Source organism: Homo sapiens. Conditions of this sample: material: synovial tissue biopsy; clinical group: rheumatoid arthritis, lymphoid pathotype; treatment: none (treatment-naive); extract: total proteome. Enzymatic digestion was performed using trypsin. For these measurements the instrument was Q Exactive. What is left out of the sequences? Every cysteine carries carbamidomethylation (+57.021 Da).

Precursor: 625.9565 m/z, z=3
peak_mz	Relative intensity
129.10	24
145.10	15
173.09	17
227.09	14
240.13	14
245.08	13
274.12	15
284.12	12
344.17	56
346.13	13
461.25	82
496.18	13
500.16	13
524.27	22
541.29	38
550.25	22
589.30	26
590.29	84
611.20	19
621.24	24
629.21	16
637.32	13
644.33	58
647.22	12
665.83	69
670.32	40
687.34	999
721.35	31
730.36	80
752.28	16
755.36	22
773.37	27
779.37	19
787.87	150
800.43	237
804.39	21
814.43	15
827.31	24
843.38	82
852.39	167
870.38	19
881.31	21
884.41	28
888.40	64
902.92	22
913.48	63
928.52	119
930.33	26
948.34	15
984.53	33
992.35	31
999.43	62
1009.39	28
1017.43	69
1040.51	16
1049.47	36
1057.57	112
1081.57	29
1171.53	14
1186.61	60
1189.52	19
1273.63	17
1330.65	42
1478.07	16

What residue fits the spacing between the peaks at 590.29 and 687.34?
The residue matching the gap of 97.05 is proline (P), residue mass 97.05.

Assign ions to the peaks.
* 145.10 = a_2
* 173.09 = b_2
* 245.08 = int(ED)
* 284.12 = b_3-H2O
* 344.17 = y_6^2
* 346.13 = int(TED)
* 461.25 = y_4
* 590.29 = y_5
* 637.32 = y_11^2
* 665.83 = y_12^2
* 670.32 = y_6-NH3
* 687.34 = y_6
* 721.35 = y_13-H2O^2
* 730.36 = y_13^2
* 787.87 = y_14^2
* 800.43 = y_7
* 843.38 = y_15-H2O^2
* 852.39 = y_15^2
* 902.92 = y_16^2
* 928.52 = y_8
* 930.33 = b_9-H2O
* 948.34 = b_9
* 1057.57 = y_9
* 1186.61 = y_10
* 1189.52 = b_11
* 1330.65 = y_12

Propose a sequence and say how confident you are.
ATEDEGSEQ(deam)KIPEATNR
Chance of being right: 99%

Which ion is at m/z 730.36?
Peak m/z 730.36 -> y_13^2: the last 13 residues (EGSEQKIPEATNR), charge 2+.

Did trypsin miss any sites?
The enzyme failed to cut after K10, giving a count of 1.